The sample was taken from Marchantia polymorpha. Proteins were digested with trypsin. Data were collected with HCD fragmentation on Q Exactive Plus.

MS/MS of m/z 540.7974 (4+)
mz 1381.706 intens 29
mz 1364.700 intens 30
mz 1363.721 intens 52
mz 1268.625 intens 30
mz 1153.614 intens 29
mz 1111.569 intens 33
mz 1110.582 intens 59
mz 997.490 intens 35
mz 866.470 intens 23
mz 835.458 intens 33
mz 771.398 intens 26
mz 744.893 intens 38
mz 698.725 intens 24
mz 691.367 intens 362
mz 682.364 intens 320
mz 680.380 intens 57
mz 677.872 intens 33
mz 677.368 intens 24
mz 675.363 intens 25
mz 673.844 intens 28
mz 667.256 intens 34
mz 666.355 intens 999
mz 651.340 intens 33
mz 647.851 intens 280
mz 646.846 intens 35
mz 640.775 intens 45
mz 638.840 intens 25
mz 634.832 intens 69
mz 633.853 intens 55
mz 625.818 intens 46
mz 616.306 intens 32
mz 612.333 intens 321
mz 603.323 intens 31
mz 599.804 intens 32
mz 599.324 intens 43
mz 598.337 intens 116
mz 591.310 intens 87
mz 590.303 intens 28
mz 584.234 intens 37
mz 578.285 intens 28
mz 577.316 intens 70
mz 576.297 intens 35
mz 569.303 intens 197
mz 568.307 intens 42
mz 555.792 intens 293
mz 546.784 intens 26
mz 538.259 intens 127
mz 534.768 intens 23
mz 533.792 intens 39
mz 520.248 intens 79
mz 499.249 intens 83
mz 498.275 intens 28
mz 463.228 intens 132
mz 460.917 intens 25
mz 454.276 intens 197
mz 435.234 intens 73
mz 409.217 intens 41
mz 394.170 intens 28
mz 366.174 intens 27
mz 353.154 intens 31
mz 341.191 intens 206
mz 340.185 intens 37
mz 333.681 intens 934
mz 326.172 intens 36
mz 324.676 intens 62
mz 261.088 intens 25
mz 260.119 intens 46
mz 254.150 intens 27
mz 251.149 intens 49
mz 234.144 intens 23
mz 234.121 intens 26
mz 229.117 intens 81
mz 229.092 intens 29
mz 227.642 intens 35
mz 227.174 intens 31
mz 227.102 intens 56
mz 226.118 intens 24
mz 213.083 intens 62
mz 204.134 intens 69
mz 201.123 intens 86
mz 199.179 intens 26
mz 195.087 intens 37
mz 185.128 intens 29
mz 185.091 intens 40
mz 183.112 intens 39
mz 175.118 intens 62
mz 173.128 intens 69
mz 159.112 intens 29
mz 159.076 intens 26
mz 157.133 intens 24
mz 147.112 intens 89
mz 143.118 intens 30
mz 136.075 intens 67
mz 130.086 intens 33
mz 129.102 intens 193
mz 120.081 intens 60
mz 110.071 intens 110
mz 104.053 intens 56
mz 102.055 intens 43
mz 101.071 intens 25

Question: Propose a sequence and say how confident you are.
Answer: LDKEERPEILASIPDIHGK
Reliability: 0.99

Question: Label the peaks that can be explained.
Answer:
mz,ion
666.355,y6
333.681,y6++
691.367,b12++
612.333,b10++
682.364,b12-H2O++
555.792,b9++
647.851,b11++
341.191,y3
454.276,y4
569.303,y5
129.102,y1-H2O
463.228,int(PDIH)
110.071,immonium H
147.112,y1
201.123,a2
499.249,b8++
229.117,b2
520.248,int(PDIHG)
204.134,y2
324.676,y6-H2O++
1110.582,b9
227.102,int(PE)
1363.721,b12-H2O
251.149,int(IH)
102.055,immonium E
340.185,b3-NH3
195.087,int(HG)
326.172,int(IPD)
997.490,b8
227.642,y4++
130.086,y1-NH3
603.323,b10-H2O++
227.174,int(IL)
1364.700,b12-NH3
185.128,int(LA)
366.174,int(DIH)
771.398,b6
159.076,int(AS)
546.784,b9-H2O++
199.179,int(IL-CO)
638.840,b11-H2O++
157.133,int(LA-CO)
866.470,y8

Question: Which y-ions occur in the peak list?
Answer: y1, y2, y3, y4, y5, y6 and y8.

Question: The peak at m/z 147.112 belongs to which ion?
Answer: Ion: y1. m/z: 147.112. Corresponds to the last residue (K), charge 1+.